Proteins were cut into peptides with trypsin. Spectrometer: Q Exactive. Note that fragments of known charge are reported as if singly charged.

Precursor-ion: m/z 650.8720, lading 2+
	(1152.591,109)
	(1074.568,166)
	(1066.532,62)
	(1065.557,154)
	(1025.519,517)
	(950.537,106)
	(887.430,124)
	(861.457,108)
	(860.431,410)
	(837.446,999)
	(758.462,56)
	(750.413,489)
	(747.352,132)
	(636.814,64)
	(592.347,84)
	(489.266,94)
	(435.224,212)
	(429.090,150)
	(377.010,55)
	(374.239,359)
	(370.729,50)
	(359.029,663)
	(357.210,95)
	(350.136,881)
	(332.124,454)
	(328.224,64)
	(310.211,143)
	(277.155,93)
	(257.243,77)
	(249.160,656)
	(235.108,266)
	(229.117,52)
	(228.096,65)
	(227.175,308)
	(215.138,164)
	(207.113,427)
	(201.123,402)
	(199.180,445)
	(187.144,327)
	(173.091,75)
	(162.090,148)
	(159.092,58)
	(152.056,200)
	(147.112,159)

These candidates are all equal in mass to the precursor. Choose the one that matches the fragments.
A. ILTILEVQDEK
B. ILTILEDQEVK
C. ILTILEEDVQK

Answer: C

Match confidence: 99%
Assigned peaks:
- a2, 199.18
- y7, 860.43
- y3, 374.24
- b2, 227.18
- y9, 1074.57
- y1, 147.11
- b3-H2O, 310.21
- y6, 747.35
- y3-NH3, 357.21
- y4, 489.27
- b3, 328.22